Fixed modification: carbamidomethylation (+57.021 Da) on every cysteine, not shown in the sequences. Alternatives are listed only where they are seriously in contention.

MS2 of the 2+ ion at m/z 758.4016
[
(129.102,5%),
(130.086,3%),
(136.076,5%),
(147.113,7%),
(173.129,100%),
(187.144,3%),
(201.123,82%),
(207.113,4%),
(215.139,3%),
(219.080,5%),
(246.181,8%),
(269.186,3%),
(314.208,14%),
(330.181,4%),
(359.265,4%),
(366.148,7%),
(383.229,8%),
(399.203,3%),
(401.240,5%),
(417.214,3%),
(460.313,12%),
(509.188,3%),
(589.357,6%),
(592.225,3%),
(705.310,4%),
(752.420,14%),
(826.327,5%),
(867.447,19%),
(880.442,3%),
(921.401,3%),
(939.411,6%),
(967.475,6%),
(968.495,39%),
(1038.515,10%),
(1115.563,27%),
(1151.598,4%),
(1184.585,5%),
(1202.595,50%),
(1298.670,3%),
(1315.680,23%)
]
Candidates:
1. SILSFTDYETIVK (very high, 99%)
Molecular formula: C70H110N14O23
Calculated monoisotopic mass: 1514.7868 Da
Error: +1.2 ppm
Intensity explained: 85%
Source protein: Methionine adenosyltransferase (metK, A0AA86E0B5)
Location: 64-76
Order taken from the database: S1-I2
Fragment annotation:
[
(129.102,5%) y1-H2O+,
(130.086,3%) y1-NH3+,
(136.076,5%) immonium Y,
(147.113,7%) y1+,
(173.129,100%) a2+,
(187.144,3%) internal TI-CO,
(201.123,82%) b2+,
(207.113,4%) ?,
(215.139,3%) internal TI,
(219.080,5%) ?,
(246.181,8%) y2+,
(269.186,3%) ?,
(314.208,14%) b3+,
(330.181,4%) ?,
(359.265,4%) y3+,
(366.148,7%) ?,
(383.229,8%) b4-H2O+,
(399.203,3%) ?,
(401.240,5%) b4+,
(417.214,3%) ?,
(460.313,12%) y4+,
(509.188,3%) internal TDYE,
(589.357,6%) y5+,
(592.225,3%) ?,
(705.310,4%) ?,
(752.420,14%) y6+,
(826.327,5%) ?,
(867.447,19%) y7+,
(880.442,3%) ?,
(921.401,3%) ?,
(939.411,6%) ?,
(967.475,6%) ?,
(968.495,39%) y8+,
(1038.515,10%) ?,
(1115.563,27%) y9+,
(1151.598,4%) ?,
(1184.585,5%) y10-H2O+,
(1202.595,50%) y10+,
(1298.670,3%) ?,
(1315.680,23%) y11+
]

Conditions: Species in the dataset: Sulfurospirillum multivorans and Sulfurospirillum cavolei NBRC 109482. Cells lysed by bead mill; crude extract run briefly into SDS gel, band excised, reduced, alkylated, trypsin digested, ZipTip desalted; nano-LC C18 90 min gradient, Orbitrap Fusion DDA with HCD. The sample: material: cells; extract: crude extract, short SDS gel cleanup. Digest: trypsin. Acquired on Orbitrap Fusion with HCD.